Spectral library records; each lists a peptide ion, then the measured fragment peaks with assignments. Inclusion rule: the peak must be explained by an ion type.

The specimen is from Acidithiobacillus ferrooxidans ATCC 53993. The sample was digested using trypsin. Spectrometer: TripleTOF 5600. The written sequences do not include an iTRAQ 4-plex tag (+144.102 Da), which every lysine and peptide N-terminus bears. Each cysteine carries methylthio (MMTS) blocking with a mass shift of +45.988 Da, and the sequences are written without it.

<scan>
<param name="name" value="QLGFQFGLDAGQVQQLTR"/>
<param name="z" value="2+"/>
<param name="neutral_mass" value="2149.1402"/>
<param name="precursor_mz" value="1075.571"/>
<mz>273.168 386.256 423.202 443.268 590.332 645.368 690.397 718.400 865.459 922.472 929.509 982.539 1000.547 1098.566 1115.578 1150.600 1228.641 1267.657 1285.677 1406.700 1432.754 1542.807 1543.776 1560.792 1707.909 1764.888</mz>
<i>32 19 14 22 36 13 7 50 15 19 9 7 100 7 38 11 10 12 63 10 66 34 16 33 12 28</i>
<ion>"b1" "b2" "internal FQF" "b3" "b4" "y5" "a5" "b5" "b6" "b7" "y8" "y9-H2O" "y9" "y10-NH3" "y10" "b9" "y11" "y12-H2O" "y12" "b12" "y13" "y14-H2O" "y14-NH3" "y14" "y15" "y16"</ion>
</scan>
Chance of being right: 0.99

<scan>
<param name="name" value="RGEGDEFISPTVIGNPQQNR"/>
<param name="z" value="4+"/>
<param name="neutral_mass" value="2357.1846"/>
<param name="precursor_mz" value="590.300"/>
<mz>120.082 145.109 175.119 417.218 527.272 545.272 625.308 642.324 659.318 788.365 796.381 813.397 909.456 935.435 936.460 1135.571</mz>
<i>50 69 32 32 35 41 44 51 98 100 35 79 30 25 61 26</i>
<ion>"Imm-F" "tag ion" "y1" "y3" "b4-NH3" "y4" "y5-NH3" "y5" "b5" "b6" "y7-NH3" "y7" "y8-NH3" "b7" "y17^2" "b9"</ion>
</scan>
Chance of being right: 0.99